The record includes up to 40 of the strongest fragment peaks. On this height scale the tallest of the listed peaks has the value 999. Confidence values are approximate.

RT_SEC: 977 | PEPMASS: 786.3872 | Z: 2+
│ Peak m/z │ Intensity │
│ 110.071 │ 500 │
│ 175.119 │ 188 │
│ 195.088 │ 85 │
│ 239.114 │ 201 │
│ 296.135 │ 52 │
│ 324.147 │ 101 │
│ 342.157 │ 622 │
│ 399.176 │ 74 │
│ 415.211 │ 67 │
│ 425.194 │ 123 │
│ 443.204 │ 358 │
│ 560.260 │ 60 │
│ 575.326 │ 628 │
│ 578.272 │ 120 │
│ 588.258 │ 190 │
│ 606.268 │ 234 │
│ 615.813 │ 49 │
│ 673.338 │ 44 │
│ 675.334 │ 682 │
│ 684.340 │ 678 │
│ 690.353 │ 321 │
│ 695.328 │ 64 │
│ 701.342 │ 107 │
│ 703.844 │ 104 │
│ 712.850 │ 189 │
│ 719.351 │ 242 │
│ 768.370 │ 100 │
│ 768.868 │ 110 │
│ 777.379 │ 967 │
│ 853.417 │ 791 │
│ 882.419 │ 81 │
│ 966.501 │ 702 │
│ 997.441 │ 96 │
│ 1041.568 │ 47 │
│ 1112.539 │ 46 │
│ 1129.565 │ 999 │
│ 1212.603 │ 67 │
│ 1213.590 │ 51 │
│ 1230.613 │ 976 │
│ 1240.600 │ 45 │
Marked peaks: y1 +R 175.119, y6 575.326, y7 +D 690.353, y8 +Y 853.417, y9 +L 966.501, y10 +Y 1129.565, y11 +T 1230.613, y11++ 615.813, y12++ +H 684.340, y13++ +G 712.850, b3 +FGH 342.157, b4 +T 443.204, b5 +Y 606.268, b6 +L 719.351, b7 +Y 882.419, b8 +D 997.441, y10-NH3 1112.539, y11-H2O 1212.603, y11-NH3 1213.590, y12-H2O++ 675.334, y13-H2O++ 703.844, b3-H2O 324.147, b4-H2O 425.194, b5-H2O 588.258, b6-H2O 701.342, a4 415.211, a5 578.272, prec-H2O++ 777.379, int. GH 195.088, int. HT 239.114, int. GHT 296.135, imm(H) 110.071
Match: FGHTYLYDGGTGKR
Est. probability: 99%
Alternatives: none in contention
Mods: none; Mass error: +4.5 ppm; Bonds covered: 9 of 13; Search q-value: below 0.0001; From protein: DNA-directed RNA polymerase subunit beta (rpoB, F0RA30); Residues: 1135-1148; Protein's organism: Cellulophaga lytica; Neutral mass: 1570.760 Da

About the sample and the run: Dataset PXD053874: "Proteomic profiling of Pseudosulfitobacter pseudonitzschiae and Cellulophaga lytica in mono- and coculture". Species in the dataset: Cellulophaga lytica and Pseudosulfitobacter pseudonitzschiae. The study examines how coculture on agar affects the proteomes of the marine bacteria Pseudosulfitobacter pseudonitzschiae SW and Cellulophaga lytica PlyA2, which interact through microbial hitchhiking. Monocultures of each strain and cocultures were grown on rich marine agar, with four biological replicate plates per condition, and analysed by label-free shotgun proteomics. The sample: material: cells from agar colonies; medium: RMAR agar (1.2% agar). Digestion protease: trypsin. Instrument = Orbitrap Exploris 480; fragmentation = HCD.